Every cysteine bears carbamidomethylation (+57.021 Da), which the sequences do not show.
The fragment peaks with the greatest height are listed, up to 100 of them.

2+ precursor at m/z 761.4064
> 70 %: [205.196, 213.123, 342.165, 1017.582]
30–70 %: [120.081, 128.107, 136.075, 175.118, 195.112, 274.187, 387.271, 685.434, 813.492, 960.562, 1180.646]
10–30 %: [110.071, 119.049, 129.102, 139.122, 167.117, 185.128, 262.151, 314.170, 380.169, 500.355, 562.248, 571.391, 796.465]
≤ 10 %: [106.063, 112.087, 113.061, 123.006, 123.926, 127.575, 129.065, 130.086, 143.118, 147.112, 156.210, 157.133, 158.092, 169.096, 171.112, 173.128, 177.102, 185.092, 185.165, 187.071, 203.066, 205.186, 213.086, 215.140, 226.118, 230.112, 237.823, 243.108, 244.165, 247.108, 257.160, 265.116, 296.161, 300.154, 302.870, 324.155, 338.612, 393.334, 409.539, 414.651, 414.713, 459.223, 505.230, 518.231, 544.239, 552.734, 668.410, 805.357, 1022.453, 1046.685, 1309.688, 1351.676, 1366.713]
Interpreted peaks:
- y1 +R, 175.118
- y2 +V, 274.187
- y3 +I, 387.271
- y4 +L, 500.355
- y5 +A, 571.391
- y6 +N, 685.434
- y7 +Q, 813.492
- y8 +F, 960.562
- y9 +G, 1017.582
- y10 +Y, 1180.646
- y11 +E, 1309.688
- y12 +G, 1366.713
- b2 +[Acetyl]-LG, 213.123
- b3 +E, 342.165
- b4 +Y, 505.230
- b5 +G, 562.248
- b9, 1022.453
- y1-NH3, 158.092
- y2-NH3, 257.160
- y6-NH3, 668.410
- y7-NH3, 796.465
- b2-H2O, 195.112
- b3-H2O, 324.155
- b5-H2O, 544.239
- a1, 128.107
- a2, 185.128
- a3, 314.170
- int GE, 187.071
- int QN, 243.108
- imm(R-NH3), 112.087
- imm(F), 120.081
- imm(Y), 136.075
Best match: [Acetyl]-LGEYGFQNALIVR - 0.70; or [Acetyl]-LGEYGFQNAILVR - 0.20
Measured neutral mass: 1520.798 Da

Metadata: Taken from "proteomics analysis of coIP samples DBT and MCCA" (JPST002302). Source species: Mus musculus. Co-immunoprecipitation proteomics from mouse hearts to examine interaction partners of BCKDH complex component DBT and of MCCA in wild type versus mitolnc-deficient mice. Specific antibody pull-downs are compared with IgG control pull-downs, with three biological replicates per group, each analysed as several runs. Sample details: genotype: wild type; treatment: IgG control pull-down. Enzymatic digestion was performed using trypsin. Acquisition: HCD on Q Exactive.